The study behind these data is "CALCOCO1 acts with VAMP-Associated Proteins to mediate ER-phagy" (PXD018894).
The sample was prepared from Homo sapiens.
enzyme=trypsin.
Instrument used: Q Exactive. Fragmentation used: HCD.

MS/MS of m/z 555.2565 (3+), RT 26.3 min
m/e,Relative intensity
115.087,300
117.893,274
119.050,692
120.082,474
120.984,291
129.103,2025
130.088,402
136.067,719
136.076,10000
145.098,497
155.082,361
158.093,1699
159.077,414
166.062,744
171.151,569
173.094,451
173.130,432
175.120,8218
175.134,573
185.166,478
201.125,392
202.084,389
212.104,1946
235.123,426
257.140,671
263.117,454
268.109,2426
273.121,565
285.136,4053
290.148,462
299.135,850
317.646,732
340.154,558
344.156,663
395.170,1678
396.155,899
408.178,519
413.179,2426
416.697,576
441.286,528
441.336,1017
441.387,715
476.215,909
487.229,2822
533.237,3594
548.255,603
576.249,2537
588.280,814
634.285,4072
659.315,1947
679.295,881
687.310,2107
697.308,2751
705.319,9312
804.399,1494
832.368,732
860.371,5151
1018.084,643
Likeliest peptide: FHPNSNYVATGS(+27.99)ADR (confidence 0.90)
Modifications: formylation on S12; Mass error: +5.4 ppm; Matched intensity: 74%; Neutral mass: 1662.748 Da
Interpreted peaks:
- y1, 175.120
- y2, 290.148
- y4, 476.215
- y5, 533.237
- y6, 634.285
- y6++, 317.646
- y7, 705.319
- y8, 804.399
- b2, 285.136
- b6, 697.308
- b7, 860.371
- y1-NH3, 158.093
- y2-NH3, 273.121
- y3-NH3, 344.156
- y7-H2O, 687.310
- y11-NH3++, 576.249
- b6-H2O, 679.295
- b6-H2O++, 340.154
- a2, 257.140
- internal-AT-CO, 145.098
- internal-AT-H2O, 155.082
- internal-TG, 159.077
- internal-AT, 173.094
- internal-NS, 202.084
- internal-PN, 212.104
- internal-HP, 235.123
- internal-PNS, 299.135
- internal-PNSN, 413.179
- imm(F), 120.082
- imm(Y), 136.076